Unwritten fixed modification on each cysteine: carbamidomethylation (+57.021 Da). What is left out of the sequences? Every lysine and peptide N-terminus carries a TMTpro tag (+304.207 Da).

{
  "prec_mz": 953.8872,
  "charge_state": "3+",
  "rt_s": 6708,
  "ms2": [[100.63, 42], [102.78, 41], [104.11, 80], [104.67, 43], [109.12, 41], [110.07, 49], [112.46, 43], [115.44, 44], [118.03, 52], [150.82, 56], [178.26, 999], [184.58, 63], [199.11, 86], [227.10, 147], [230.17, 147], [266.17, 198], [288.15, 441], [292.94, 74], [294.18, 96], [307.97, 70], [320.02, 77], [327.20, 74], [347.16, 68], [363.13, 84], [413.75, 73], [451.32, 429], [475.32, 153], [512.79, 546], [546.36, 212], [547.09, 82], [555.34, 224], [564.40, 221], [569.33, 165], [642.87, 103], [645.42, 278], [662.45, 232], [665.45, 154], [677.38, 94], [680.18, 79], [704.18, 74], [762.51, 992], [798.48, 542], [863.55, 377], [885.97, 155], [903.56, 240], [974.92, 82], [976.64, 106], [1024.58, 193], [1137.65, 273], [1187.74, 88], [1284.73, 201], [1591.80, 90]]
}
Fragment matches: 110.07 = immonium H, 199.11 = int(TP), 227.10 = int(PE), 451.32 = y1+, 475.32 = b2+, 512.79 = b7++, 546.36 = b3+, 564.40 = y2+, 569.33 = b8++, 642.87 = b9++, 645.42 = b4+, 665.45 = y3+, 677.38 = b10-H2O++, 762.51 = y4+, 798.48 = b5+, 863.55 = y5+, 885.97 = b14++, 976.64 = y6+, 1024.58 = b7+, 1137.65 = b8+, 1284.73 = b9+
Peptide: GIAVH[Oxidation]PELFSIDNGLLTPTLK - 90%
Modified residues: oxidation on H5; Calculated mass: 2858.6403 Da; Error: -0.2 ppm; Bond coverage: 14 of 20; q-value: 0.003; Protein's organism: Mus musculus; Observed mass: 2858.640 Da; Residues the ladder does not order: G1-I2, P6-E7, S10-G14

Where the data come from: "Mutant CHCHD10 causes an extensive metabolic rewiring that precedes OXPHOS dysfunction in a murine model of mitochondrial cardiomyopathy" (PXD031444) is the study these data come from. Sample from Mus musculus. The enzyme used for digestion was trypsin. Spectra were recorded on Orbitrap Fusion Lumos using HCD fragmentation.